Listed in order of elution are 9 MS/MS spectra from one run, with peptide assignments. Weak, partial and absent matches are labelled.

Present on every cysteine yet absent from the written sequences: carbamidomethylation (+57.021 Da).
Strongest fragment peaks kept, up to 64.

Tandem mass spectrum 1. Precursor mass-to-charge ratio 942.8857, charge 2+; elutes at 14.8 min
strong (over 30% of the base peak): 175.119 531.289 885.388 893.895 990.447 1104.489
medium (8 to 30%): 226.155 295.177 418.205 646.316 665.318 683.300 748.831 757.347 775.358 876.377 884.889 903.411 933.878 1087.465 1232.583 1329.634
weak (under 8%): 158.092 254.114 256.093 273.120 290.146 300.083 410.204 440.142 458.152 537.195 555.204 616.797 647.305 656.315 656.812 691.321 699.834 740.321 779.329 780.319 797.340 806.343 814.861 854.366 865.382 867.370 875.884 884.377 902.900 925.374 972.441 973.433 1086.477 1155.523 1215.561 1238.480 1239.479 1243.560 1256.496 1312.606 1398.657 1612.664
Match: GTDDS(+79.97)PKNSQEDLQDR
P(correct): 99%
Other candidates: none close
Intensity explained: 79% | Bond coverage: 13 of 15 | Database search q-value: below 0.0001
Annotated peaks: 158.092: y1-17 | 175.119: y1 | 226.155: int PK | 256.093: b3-18 | 273.120: y2-17 | 290.146: y2 | 418.205: y3 | 458.152: b5-98 | 531.289: y4 | 555.204: b6-98 | 616.797: y10^2 | 646.316: y5 | 656.315: y11-18^2 | 656.812: y11-17^2 | 665.318: y11^2 | 683.300: b7-98 | 699.834: y12-98^2 | 748.831: y12^2 | 757.347: y6-18 | 775.358: y6 | 797.340: b8-98 | 806.343: y13^2 | 814.861: y14-98^2 | 865.382: y15-98^2 | 884.377: b9-98 | 893.895: p-98^2 | 903.411: y7 | 933.878: p-18^2 | 972.441: y8-18 | 973.433: y8-17 | 990.447: y8 | 1086.477: y9-18 | 1087.465: y9-17 | 1104.489: y9 | 1215.561: y10-17 | 1232.583: y10 | 1256.496: b12-98 | 1312.606: y11-17 | 1329.634: y11 | 1398.657: y12-98 | 1612.664: b15-98

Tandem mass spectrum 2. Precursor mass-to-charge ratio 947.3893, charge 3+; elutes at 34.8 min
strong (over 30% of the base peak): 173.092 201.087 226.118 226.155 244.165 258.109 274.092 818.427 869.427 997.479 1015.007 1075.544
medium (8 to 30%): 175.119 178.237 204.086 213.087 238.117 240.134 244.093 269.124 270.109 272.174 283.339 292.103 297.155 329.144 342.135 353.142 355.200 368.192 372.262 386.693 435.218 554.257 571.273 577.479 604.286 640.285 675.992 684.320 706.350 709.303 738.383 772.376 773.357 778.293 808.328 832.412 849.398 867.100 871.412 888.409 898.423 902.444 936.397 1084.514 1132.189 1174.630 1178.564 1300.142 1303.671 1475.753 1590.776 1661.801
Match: DQPDGTSLS(+79.97)PAQS(+79.97)PSQSQPPAACTPR
P(correct): 20%
Other candidates: DQPDGTS(+79.97)LSPAQS(+79.97)PSQSQPPAACTPR - 20%; DQPDGTS(+79.97)LS(+79.97)PAQSPSQSQPPAACTPR - 10%; DQPDGT(+79.97)SLSPAQS(+79.97)PSQSQPPAACTPR - 10%
These differ only in where the modification sits.
Annotated peaks for the leading candidate: 175.119: y1 | 240.134: int PAA | 244.093: b2 | 270.109: int PDG | 272.174: y2 | 297.155: int PAQ | 386.693: y7^2 | 435.218: y8^2 | 571.273: int PDGTSL | 604.286: y5 | 772.376: y7 | 869.427: y8 | 997.479: y9 | 1084.514: y10

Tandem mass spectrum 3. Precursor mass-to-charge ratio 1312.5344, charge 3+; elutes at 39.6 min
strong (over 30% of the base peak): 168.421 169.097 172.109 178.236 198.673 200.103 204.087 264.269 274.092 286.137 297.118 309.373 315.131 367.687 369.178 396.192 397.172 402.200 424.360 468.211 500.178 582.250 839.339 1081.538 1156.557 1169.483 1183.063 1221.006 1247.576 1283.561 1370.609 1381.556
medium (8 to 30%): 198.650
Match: QADVADQQTTELPAENGETENQSPAS(+79.97)EEEKEAKS(+79.97)D
P(correct): 45%
Other candidates: QADVADQQTTELPAENGETENQS(+79.97)PASEEEKEAKS(+79.97)D - 10%
These differ only in where the modification sits.
Annotated peaks for the leading candidate: 169.097: int PA | 172.109: a2 | 200.103: b2 | 286.137: int ADV | 297.118: b3-18 | 315.131: b3 | 396.192: b4-18 | 397.172: b4-17 | 402.200: y4-98 | 468.211: b5-17 | 500.178: y4 | 582.250: b6-18 | 839.339: b8-17 | 1221.006: y22-98^2 | 1283.561: b12-17 | 1381.556: y12-98

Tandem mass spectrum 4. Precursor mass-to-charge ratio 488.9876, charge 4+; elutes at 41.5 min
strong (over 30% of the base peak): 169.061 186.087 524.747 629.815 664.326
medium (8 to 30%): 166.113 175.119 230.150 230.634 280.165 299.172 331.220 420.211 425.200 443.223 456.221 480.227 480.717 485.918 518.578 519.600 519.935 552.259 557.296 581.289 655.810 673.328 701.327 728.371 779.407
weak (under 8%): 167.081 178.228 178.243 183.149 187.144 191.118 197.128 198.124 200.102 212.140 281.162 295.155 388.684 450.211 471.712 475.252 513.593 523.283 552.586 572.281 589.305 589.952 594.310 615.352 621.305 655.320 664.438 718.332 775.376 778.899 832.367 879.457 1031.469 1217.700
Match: GQLTKS(+79.97)PLAQMEEERR
P(correct): 99%
Other candidates: none close
Intensity explained: 73% | Bond coverage: 11 of 15
Annotated peaks: 166.113: y2^2 | 169.061: b2-17 | 175.119: y1 | 186.087: b2 | 200.102: int AQ | 212.140: int TK-18 | 230.150: int TK | 230.634: y3^2 | 281.162: b3-18 | 295.155: y4^2 | 299.172: b3 | 331.220: y2 | 420.211: y10^3 | 425.200: y6^2 | 480.227: b9-17^2 | 480.717: y7-17^2 | 518.578: y12^3 | 524.747: y8^2 | 552.259: y13^3 | 572.281: y4-17 | 581.289: y9^2 | 589.305: y4 | 589.952: y14^3 | 621.305: y10-17^2 | 629.815: y10^2 | 664.326: y11-98^2 | 701.327: y5-17 | 728.371: y12-98^2 | 778.899: y13-98^2 | 832.367: y6-17 | 1031.469: y8-17

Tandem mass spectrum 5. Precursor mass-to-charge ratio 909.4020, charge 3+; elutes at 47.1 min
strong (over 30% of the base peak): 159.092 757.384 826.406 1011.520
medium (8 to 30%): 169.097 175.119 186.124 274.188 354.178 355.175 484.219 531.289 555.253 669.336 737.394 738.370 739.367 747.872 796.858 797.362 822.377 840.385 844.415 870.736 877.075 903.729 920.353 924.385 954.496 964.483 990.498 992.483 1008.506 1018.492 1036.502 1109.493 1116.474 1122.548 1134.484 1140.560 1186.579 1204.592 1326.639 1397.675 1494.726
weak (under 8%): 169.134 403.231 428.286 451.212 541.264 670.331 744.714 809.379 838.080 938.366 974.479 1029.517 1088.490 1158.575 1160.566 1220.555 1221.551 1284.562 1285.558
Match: ETS(+79.97)PTRGEPVPAWEGKS(+79.97)PEQEVR
P(correct): 70%
Other candidates: ET(+79.97)SPTRGEPVPAWEGKS(+79.97)PEQEVR - 15%; ETSPT(+79.97)RGEPVPAWEGKS(+79.97)PEQEVR - 10%
These differ only in where the modification sits.
Annotated peaks for the leading candidate: 159.092: immonium W | 169.097: int PA | 175.119: y1 | 186.124: int GK | 274.188: y2 | 355.175: int PAW | 403.231: y3 | 484.219: int PAWE | 531.289: y4 | 555.253: y9^2 | 669.336: int PAWEGK | 739.367: y6-18 | 747.872: y13-98^2 | 757.384: y6 | 796.858: y13^2 | 797.362: y13^2 iso1 | 826.406: y7-98 | 840.385: b8-98 | 903.729: p-17^3 | 920.353: b8-18 | 924.385: y7 | 938.366: b8 | 954.496: y8-98 | 1011.520: y9-98 | 1036.502: b10-98 | 1109.493: y9 | 1116.474: b10-18 | 1134.484: b10 | 1140.560: y10-98 | 1204.592: b12-98 | 1284.562: b12-18 | 1285.558: b12-17 | 1326.639: y11-98 | 1397.675: y12-98 | 1494.726: y13-98

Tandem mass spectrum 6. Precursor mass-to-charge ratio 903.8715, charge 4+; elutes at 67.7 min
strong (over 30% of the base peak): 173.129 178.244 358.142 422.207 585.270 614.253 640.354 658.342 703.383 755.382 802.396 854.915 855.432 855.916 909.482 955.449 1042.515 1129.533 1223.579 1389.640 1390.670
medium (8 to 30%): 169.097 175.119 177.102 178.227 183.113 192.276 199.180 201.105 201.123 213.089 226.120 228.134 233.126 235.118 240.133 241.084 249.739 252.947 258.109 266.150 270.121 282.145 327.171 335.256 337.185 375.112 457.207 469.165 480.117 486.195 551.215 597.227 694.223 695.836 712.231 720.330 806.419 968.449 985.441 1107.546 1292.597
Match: QGS(+79.97)GSSQPMEVQEGYGFGSDDPYSSAEPHVSGMK
P(correct): 50%
Other candidates: QGSGS(+79.97)SQPMEVQEGYGFGSDDPYSSAEPHVSGMK - 35%; QGSGSS(+79.97)QPMEVQEGYGFGSDDPYSSAEPHVSGMK - 5%
These differ only in where the modification sits.
Annotated peaks for the leading candidate: 358.142: int PME | 422.207: y4 | 480.117: b5-17 | 486.195: b6-98 | 585.270: int PMEVQ | 614.253: b7-98 | 658.342: y6 | 694.223: b7-18 | 712.231: b7 | 755.382: y7 | 955.449: y9 | 1042.515: y10 | 1129.533: y11 | 1292.597: y12 | 1389.640: y13

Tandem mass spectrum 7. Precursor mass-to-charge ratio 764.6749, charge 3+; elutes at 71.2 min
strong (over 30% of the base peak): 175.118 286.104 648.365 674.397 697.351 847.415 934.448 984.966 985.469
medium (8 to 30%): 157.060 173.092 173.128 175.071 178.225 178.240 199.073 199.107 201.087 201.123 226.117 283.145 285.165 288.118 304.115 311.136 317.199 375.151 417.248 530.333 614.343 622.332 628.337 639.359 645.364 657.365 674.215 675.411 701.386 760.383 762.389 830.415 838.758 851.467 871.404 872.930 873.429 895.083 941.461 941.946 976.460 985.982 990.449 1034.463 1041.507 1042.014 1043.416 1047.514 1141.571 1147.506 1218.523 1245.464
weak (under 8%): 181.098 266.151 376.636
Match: RQLS(+79.97)FSEDSDLSSDDILER
P(correct): 80%
Other candidates: RQLSFS(+79.97)EDSDLSSDDILER - 15%
These differ only in where the modification sits.
Annotated peaks for the leading candidate: 175.118: y1 | 285.165: b2 | 417.248: y3 | 530.333: y4 | 614.343: b5-98 | 628.337: y5-17 | 645.364: y5 | 701.386: b6-98 | 760.383: y6 | 830.415: b7-98 | 847.415: y7 | 934.448: y8 | 1043.416: b8 | 1047.514: y9 | 1147.506: b10-98 | 1245.464: b10

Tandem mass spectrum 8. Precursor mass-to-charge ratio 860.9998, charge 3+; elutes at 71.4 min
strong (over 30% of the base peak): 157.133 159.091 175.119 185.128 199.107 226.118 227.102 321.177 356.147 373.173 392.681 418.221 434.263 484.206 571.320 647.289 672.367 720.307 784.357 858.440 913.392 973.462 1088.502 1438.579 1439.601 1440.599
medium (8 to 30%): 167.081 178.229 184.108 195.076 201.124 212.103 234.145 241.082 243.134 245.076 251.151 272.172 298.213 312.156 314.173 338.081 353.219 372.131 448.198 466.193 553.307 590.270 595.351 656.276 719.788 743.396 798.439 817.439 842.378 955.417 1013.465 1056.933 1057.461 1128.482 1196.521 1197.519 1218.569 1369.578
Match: NPCGEEDLEGWS(+79.97)DVEHGGDGWR
P(correct): 90%
Other candidates: none close
Intensity explained: 33% | Bond coverage: 8 of 21 | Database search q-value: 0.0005
Annotated peaks: 159.091: immonium W | 175.119: y1 | 184.108: a2 | 195.076: b2-17 | 212.103: b2 | 372.131: b3 | 392.681: y7^2 | 418.221: y3 | 448.198: y8-18^2 | 590.270: y5 | 647.289: y6 | 720.307: y13-98^2 | 784.357: y7 | 913.392: y8 | 1196.521: y11-98 | 1197.519: y11-98 iso1 | 1439.601: y13-98 | 1440.599: y13-98 iso1

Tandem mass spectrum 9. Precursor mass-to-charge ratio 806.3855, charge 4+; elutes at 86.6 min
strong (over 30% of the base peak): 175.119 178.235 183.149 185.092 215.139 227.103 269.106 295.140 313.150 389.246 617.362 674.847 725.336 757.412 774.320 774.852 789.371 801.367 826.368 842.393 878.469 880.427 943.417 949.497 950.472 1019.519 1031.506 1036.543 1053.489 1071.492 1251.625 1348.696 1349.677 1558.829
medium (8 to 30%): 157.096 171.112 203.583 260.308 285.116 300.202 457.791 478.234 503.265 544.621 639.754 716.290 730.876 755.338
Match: MHSSVTQATQTS(+79.97)PEVPLPSQSANFLDITR
P(correct): 85%
Other candidates: none close
Intensity explained: 56% | Bond coverage: 13 of 28
Annotated peaks: 157.096: int PS-28 | 175.119: y1 | 185.092: int PS | 215.139: int IT | 227.103: int PE | 269.106: b2 | 295.140: int PSQ-18 | 313.150: int PSQ | 389.246: y3 | 617.362: y5 | 674.847: y12^2 | 774.320: b14-18^2 | 842.393: b8 | 878.469: y7 | 943.417: b9 | 949.497: y8 | 1019.519: y9-17 | 1036.543: y9 | 1053.489: b10-18 | 1071.492: b10 | 1251.625: y11 | 1348.696: y12 | 1558.829: y14

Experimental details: This sample is of Mus musculus origin. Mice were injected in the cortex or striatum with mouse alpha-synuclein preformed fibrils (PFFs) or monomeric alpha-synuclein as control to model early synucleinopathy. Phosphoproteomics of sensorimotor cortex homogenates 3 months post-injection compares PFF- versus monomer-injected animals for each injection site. Sample details: strain: C57; material: sensorimotor cortex homogenate; treatment: alpha-synuclein preformed fibrils; time: 3 months post-injection; extract: phosphopeptide enrichment (PolyMAC). Peptides were produced with trypsin as the protease. Fragmentation was carried out by HCD, with Orbitrap Fusion Lumos as the instrument.